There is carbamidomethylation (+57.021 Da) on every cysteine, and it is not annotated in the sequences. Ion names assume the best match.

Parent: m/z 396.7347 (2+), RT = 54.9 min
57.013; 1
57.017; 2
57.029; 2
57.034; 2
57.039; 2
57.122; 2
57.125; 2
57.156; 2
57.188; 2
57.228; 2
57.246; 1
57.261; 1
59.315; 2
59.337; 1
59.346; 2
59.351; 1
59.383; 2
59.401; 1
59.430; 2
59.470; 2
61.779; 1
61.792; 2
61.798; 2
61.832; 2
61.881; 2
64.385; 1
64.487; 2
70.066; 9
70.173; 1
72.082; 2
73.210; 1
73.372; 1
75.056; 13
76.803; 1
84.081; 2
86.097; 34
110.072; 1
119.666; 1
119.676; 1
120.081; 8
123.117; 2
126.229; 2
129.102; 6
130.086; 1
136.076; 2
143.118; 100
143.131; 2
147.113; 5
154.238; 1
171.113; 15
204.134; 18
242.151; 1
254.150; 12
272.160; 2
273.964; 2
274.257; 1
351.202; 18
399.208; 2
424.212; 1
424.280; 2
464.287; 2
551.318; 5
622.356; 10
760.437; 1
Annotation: 147.113: y1 +K, 204.134: y2 +G, 351.202: y3 +F, 464.287: y4 +L, 551.318: y5 +S, 622.356: y6 +A, 171.113: b2 +GI, 242.151: b3 +A, 129.102: y1-18, 130.086: y1-17, 143.118: a2, 254.150: IAS-18 internal, 272.160: IAS internal, 84.081: K-17 immonium, 86.097: L/I immonium, 120.081: F immonium
Candidates, best first:
1. GIASLFGK	99%
PTMs: none; Chemical formula: C37H61N9O10; Monoisotopic mass: 791.4541 Da; Precursor mass error: +0.9 ppm; Bonds covered: 6 of 7; From protein: GM14349p (anon-WO0153538.36, Q9VAC1); Specificity: one end was not made by the enzyme; Order not fixed by the main ion series: G1-I2

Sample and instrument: Source species: Drosophila melanogaster. The digest was prepared with trypsin. Run on Q Exactive HF, fragmented with HCD.